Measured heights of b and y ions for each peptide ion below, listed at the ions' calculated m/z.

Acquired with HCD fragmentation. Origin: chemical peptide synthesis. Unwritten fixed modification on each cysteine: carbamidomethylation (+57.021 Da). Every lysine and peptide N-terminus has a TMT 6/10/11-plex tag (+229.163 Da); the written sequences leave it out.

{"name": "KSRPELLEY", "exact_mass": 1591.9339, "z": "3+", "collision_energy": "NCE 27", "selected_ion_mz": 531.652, "ions": [[182.08, 25.0, "y1"], [311.12, 3.0, "y2"], [415.78, 3.0, "b3 2+"], [528.83, 12.0, "b5 2+"], [585.37, 17.0, "b6 2+"], [641.92, 52.0, "b7 2+"], [706.44, 100.0, "b8 2+"]]}

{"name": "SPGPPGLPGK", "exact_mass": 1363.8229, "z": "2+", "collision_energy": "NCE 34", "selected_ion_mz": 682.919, "ions": [[317.20, 69.0, "b1"], [376.28, 9.0, "y1"], [399.26, 2.0, "y6 2+"], [433.30, 2.0, "y2"], [447.78, 58.0, "y7 2+"], [471.28, 20.0, "b3"], [476.29, 4.0, "y8 2+"], [524.82, 42.0, "y9 2+"], [530.35, 100.0, "y3"], [568.33, 3.0, "b4"], [643.43, 7.0, "y4"], [700.46, 8.0, "y5"], [722.40, 9.0, "b6"], [797.51, 21.0, "y6"], [835.49, 23.0, "b7"], [894.56, 29.0, "y7"], [951.58, 10.0, "y8"], [989.56, 2.0, "b9"], [1048.64, 49.0, "y9"]]}

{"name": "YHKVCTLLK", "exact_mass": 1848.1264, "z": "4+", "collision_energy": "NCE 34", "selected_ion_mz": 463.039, "ions": [[245.18, 3.0, "y2 2+"], [265.65, 26.0, "b2 2+"], [296.52, 25.0, "b3 3+"], [329.54, 27.0, "b4 3+"], [376.28, 81.0, "y1"], [382.89, 18.0, "b5 3+"], [393.23, 5.0, "b1"], [416.57, 7.0, "b6 3+"], [444.28, 59.0, "b3 2+"], [454.27, 2.0, "b7 3+"], [489.36, 100.0, "y2"], [493.81, 42.0, "b4 2+"], [530.29, 3.0, "b2"], [573.83, 20.0, "b5 2+"], [602.44, 18.0, "y3"], [624.35, 29.0, "b6 2+"], [660.43, 1.0, "y7 2+"], [680.89, 10.0, "b7 2+"], [703.49, 9.0, "y4"], [863.52, 4.0, "y5"]]}

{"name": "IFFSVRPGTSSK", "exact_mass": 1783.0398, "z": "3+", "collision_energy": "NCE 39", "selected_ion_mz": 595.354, "ions": [[343.25, 60.0, "b1"], [376.28, 31.0, "y1"], [403.23, 22.0, "y6 2+"], [463.31, 24.0, "y2"], [481.29, 5.0, "y7 2+"], [490.30, 53.0, "b6 2+"], [530.82, 7.0, "y8 2+"], [550.34, 23.0, "y3"], [567.34, 1.0, "b8 2+"], [574.34, 9.0, "y9 2+"], [637.39, 27.0, "b3"], [647.87, 17.0, "y10 2+"], [651.39, 14.0, "y4"], [661.38, 2.0, "b10 2+"], [704.89, 3.0, "b11 2+"], [708.41, 19.0, "y5"], [721.40, 60.0, "y11 2+"], [724.42, 37.0, "b4"], [805.46, 100.0, "y6"], [823.49, 13.0, "b5"], [961.56, 2.0, "y7"], [979.59, 1.0, "b6"], [1060.63, 1.0, "y8"], [1147.66, 2.0, "y9"], [1294.73, 1.0, "y10"], [1441.80, 2.0, "y11"]]}

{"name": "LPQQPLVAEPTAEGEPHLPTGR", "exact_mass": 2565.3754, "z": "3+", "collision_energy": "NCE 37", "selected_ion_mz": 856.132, "ions": [[175.12, 5.0, "y1"], [232.14, 2.0, "y2"], [333.19, 2.0, "y3"], [340.70, 4.0, "y6 2+"], [343.25, 31.0, "b1"], [389.22, 7.0, "y7 2+"], [430.24, 47.0, "y4"], [543.32, 15.0, "y5"], [568.37, 25.0, "b3"], [582.29, 2.0, "y11 2+"], [632.82, 1.0, "y12 2+"], [680.38, 4.0, "y6"], [681.34, 6.0, "y13 2+"], [696.42, 100.0, "b4"], [777.44, 52.0, "y7"], [793.48, 2.0, "b5"], [906.56, 22.0, "b6"], [963.50, 19.0, "y9"], [1005.63, 12.0, "b7"], [1012.54, 1.0, "b17 2+"], [1076.67, 8.0, "b8"], [1092.54, 10.0, "y10"], [1163.58, 9.0, "y11"], [1205.71, 15.0, "b9"], [1264.63, 6.0, "y12"], [1361.68, 41.0, "y13"], [1490.72, 4.0, "y14"], [1561.76, 8.0, "y15"], [1660.83, 2.0, "y16"]]}

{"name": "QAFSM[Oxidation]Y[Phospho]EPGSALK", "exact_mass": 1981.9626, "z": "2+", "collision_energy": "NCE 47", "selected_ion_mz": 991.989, "ions": [[358.23, 100.0, "b1"], [376.28, 56.0, "y1"], [429.27, 57.0, "b2"], [489.36, 20.0, "y2"], [560.40, 13.0, "y3"], [576.33, 28.0, "b3"], [647.43, 7.0, "y4"], [663.37, 20.0, "b4"], [704.45, 5.0, "y5"], [801.50, 21.0, "y6"], [810.40, 2.0, "b5"], [930.55, 1.0, "y7"]]}

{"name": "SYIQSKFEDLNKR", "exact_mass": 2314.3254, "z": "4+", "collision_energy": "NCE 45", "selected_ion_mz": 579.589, "ions": [[175.12, 44.0, "y1"], [266.69, 3.0, "y2 2+"], [317.20, 37.0, "b1"], [323.71, 3.0, "y3 2+"], [380.26, 100.0, "y4 2+"], [437.77, 10.0, "y5 2+"], [480.27, 61.0, "b2"], [502.29, 2.0, "y6 2+"], [532.38, 1.0, "y2"], [575.00, 1.0, "y10 3+"], [575.82, 4.0, "y7 2+"], [583.35, 10.0, "b6 2+"], [593.35, 28.0, "b3"], [646.42, 2.0, "y3"], [656.89, 3.0, "b7 2+"], [667.05, 1.0, "y12 3+"], [714.41, 3.0, "b12 3+"], [721.41, 24.0, "b4"], [754.45, 1.0, "y8 2+"], [759.50, 9.0, "y4"], [778.92, 13.0, "b9 2+"], [808.44, 5.0, "b5"], [862.00, 1.0, "y10 2+"], [874.53, 3.0, "y5"], [1003.57, 5.0, "y6"], [1150.64, 3.0, "y7"]]}

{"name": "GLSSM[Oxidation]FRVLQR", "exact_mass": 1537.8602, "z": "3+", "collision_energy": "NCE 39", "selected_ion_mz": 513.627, "ions": [[175.12, 100.0, "y1"], [287.19, 9.2, "b1"], [303.18, 17.2, "y2"], [336.22, 3.4, "y5 2+"], [400.28, 27.6, "b2"], [409.75, 19.5, "y6 2+"], [416.26, 37.9, "y3"], [487.31, 33.3, "b3"], [512.78, 10.3, "b7 2+"], [515.33, 57.5, "y4"], [562.31, 5.7, "b8 2+"], [574.34, 43.7, "b4"], [618.85, 9.2, "b9 2+"], [682.88, 11.5, "b10 2+"], [721.38, 8.0, "b5"]]}

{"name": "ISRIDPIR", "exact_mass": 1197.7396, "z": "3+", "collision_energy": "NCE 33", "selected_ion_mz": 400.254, "ions": [[175.12, 19.0, "y1"], [193.13, 2.0, "y3 2+"], [288.20, 1.0, "y2"], [293.70, 10.0, "b3 2+"], [343.25, 4.0, "b1"], [350.24, 2.0, "b4 2+"], [385.26, 64.0, "y3"], [407.75, 100.0, "b5 2+"], [428.75, 2.0, "y7 2+"], [430.29, 3.0, "b2"], [456.28, 8.0, "b6 2+"], [500.28, 4.0, "y4"], [512.82, 4.0, "b7 2+"], [613.37, 2.0, "y5"]]}

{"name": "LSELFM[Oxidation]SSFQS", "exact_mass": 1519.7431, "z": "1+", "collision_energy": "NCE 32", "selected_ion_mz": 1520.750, "ions": [[343.25, 22.0, "b1"], [430.29, 12.0, "b2"], [559.33, 69.0, "b3"], [672.41, 85.0, "b4"], [819.48, 100.0, "b5"], [966.52, 27.0, "b6"], [1053.55, 16.0, "b7"], [1140.58, 13.0, "b8"], [1287.65, 11.0, "b9"], [1415.71, 13.0, "b10"]]}

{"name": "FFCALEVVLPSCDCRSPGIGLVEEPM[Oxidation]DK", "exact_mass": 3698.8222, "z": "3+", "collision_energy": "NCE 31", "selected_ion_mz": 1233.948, "ions": [[376.28, 100.0, "y1"], [377.24, 20.9, "b1"], [491.30, 7.0, "y2"], [524.31, 16.3, "b2"], [684.34, 16.3, "b3"], [735.39, 39.5, "y4"], [755.37, 18.6, "b4"], [864.43, 14.0, "y5"], [868.46, 27.9, "b5"], [966.99, 88.4, "y15 2+"], [993.48, 16.3, "y6"], [997.50, 37.2, "b6"], [1042.50, 18.6, "b15 2+"], [1086.02, 18.6, "b16 2+"], [1096.57, 39.5, "b7"], [1195.64, 62.8, "b8"], [1196.56, 72.1, "y19 2+"], [1205.63, 20.9, "y8"], [1219.60, 14.0, "b19 2+"], [1253.10, 20.9, "y20 2+"], [1302.64, 14.0, "y21 2+"], [1304.65, 11.6, "b21 2+"], [1308.72, 74.4, "b9"], [1352.17, 16.3, "y22 2+"], [1354.18, 14.0, "b22 2+"], [1416.69, 18.6, "y23 2+"], [1418.71, 18.6, "b23 2+"], [1483.23, 34.9, "b24 2+"], [1662.78, 16.3, "b27 2+"], [1767.86, 18.6, "b13"]]}

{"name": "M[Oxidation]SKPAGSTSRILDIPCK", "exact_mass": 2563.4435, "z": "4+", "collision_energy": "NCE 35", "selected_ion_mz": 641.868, "ions": [[317.18, 32.4, "y3 2+"], [376.28, 24.3, "y1"], [411.25, 18.9, "b3 2+"], [493.28, 5.4, "b10 3+"], [495.30, 2.7, "b5 2+"], [536.31, 18.9, "y2"], [567.32, 2.7, "b7 2+"], [607.01, 78.4, "b13 3+"], [617.85, 2.7, "b8 2+"], [622.37, 8.1, "y8 2+"], [633.36, 100.0, "y3"], [644.70, 5.4, "b14 3+"], [661.36, 2.7, "b9 2+"], [665.89, 2.7, "y9 2+"], [701.08, 35.1, "y15 3+"], [716.41, 5.4, "y10 2+"], [730.09, 24.3, "y16 3+"], [746.44, 91.9, "y4"], [788.44, 10.8, "y12 2+"], [823.96, 5.4, "y13 2+"], [861.47, 8.1, "y5"], [872.48, 37.8, "y14 2+"], [910.01, 8.1, "b13 2+"], [966.55, 2.7, "b14 2+"], [974.55, 5.4, "y6"], [1087.64, 5.4, "y7"], [1094.63, 10.8, "y16 2+"], [1095.09, 10.8, "b16 2+"]]}